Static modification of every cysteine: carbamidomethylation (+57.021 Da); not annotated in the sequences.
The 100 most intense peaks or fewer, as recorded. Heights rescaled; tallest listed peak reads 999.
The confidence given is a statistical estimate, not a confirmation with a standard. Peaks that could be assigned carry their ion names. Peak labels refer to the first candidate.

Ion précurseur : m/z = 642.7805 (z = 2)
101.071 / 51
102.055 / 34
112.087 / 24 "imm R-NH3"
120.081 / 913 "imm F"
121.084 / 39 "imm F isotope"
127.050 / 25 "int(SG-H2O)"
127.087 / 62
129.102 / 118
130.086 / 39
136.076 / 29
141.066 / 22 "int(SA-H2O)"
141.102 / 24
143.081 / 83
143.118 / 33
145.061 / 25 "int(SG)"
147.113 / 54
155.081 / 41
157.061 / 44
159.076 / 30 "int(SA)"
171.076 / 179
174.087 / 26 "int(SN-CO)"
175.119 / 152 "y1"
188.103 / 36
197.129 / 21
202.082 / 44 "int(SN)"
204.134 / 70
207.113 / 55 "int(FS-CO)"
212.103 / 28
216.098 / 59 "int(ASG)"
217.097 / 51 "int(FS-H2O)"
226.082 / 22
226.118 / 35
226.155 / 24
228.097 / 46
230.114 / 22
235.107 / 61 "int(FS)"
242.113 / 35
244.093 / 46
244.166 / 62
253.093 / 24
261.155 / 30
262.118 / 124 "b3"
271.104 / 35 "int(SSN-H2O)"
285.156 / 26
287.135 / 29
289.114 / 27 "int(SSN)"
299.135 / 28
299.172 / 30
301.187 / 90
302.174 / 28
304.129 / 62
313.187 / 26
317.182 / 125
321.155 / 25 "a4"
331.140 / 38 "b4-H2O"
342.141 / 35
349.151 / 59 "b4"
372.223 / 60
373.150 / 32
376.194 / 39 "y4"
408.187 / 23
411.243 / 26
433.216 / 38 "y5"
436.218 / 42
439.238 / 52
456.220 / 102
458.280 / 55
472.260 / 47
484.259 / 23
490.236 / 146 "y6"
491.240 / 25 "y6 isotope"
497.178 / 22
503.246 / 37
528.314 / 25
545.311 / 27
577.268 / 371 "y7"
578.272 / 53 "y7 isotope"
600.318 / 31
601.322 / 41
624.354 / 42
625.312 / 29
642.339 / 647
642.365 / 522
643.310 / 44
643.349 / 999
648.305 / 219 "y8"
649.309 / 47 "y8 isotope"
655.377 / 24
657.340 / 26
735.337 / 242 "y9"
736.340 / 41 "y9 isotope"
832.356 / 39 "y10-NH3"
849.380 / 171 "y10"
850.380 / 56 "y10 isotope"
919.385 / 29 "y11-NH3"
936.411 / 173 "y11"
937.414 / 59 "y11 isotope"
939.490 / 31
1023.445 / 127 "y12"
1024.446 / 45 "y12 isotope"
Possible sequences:
- GGFSSNSASGGGGSR [high]
PTMs: none | Formula: C49H77N19O22 | Precursor mass error: -2.0 ppm | Bond coverage: 10 of 14 | Protein: Keratin, type II cytoskeletal 79 (Krt79, Q8VED5) | Neutral mass: 1283.546 Da

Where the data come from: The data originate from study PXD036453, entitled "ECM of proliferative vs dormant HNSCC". Organisms in this study: Homo sapiens and Mus musculus. The sample: strain: HEp3; material: tumor xenograft; health: head and neck squamous cell carcinoma; tumor state: dormant; extract: decellularized ECM-enriched insoluble fraction. Digest: trypsin. The mass spectrometer was LTQ Orbitrap Velos.